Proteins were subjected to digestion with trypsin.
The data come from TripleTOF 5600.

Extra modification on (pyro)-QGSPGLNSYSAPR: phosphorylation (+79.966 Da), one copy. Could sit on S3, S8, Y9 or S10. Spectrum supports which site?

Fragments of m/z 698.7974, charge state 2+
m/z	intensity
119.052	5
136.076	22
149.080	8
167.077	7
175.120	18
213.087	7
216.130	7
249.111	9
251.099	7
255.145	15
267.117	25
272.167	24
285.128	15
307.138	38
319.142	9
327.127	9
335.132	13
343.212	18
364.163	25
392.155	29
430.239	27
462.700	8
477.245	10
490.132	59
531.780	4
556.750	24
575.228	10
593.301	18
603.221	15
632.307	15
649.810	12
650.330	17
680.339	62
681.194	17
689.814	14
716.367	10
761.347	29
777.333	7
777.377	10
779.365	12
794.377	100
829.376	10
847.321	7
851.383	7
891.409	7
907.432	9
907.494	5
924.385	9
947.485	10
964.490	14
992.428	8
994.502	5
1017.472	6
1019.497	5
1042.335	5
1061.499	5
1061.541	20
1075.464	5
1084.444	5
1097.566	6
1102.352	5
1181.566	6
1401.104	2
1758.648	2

Evidence: b5 at 490.132, y6 at 680.339 and y7 at 794.377. Fits S3. Does not fit S8. Localization to S3 is in line with b5 at 490.132, y6 at 680.339 and y7 at 794.377; localization to Y9 is not. Judged by b5 at 490.132, y6 at 680.339 and y7 at 794.377, the fit is to S3 and not to S10. Position of the modification: S3. Written out: (pyro)-QGS(ph)PGLNSYSAPR.

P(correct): 99%
Assignments: 136.076 (imm(Y)); 175.120 (y1); 255.145 (y2-NH3); 272.167 (y2); 335.132 (b4-H3PO4); 343.212 (y3); 392.155 (b5-H3PO4); 430.239 (y4); 490.132 (b5); 575.228 (a6); 593.301 (y5); 603.221 (b6); 632.307 (internal-PGLNSY); 649.810 (precursor-H3PO4++); 680.339 (y6); 794.377 (y7); 964.490 (y9); 1061.541 (y10)